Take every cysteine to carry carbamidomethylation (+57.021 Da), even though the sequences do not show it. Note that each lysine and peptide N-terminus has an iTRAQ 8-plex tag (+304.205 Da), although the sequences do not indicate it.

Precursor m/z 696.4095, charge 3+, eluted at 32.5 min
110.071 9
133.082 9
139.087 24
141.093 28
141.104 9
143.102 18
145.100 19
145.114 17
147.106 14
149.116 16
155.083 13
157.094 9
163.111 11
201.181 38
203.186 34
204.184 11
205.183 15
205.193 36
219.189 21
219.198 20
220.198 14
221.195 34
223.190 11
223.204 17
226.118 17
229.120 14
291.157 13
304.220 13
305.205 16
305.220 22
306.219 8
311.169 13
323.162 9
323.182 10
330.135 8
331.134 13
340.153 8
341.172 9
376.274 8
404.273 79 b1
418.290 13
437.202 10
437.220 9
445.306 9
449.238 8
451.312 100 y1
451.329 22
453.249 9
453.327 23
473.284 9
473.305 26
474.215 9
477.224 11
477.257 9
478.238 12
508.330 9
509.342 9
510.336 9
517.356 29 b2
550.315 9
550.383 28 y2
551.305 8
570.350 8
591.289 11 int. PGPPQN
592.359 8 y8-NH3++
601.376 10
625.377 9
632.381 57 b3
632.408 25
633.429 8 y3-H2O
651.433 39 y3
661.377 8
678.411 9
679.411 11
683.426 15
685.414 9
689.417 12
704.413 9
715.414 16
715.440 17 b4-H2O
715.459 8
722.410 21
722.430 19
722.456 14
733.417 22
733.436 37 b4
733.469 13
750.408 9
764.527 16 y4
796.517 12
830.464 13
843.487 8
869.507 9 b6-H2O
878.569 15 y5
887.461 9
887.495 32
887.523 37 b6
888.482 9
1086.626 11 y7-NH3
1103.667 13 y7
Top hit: VLDTPGPPQNLTVK
Chance of being right: 99%
Chemical formula: C80[13C]14H159N23[15N]2O27
Precursor mass error: -8.7 ppm
Explained intensity: 30%
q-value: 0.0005
Organism: Felis catus
Order taken from the database: P5-G6, P8-Q9

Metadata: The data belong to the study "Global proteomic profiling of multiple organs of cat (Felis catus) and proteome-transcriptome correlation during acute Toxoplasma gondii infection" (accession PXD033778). Organism(s): Felis catus. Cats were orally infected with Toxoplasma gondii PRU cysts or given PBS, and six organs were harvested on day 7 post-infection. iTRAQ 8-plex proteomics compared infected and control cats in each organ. The sample: time: 7 days post-infection. Cleavage enzyme: trypsin. The measurements were made on TripleTOF 5600.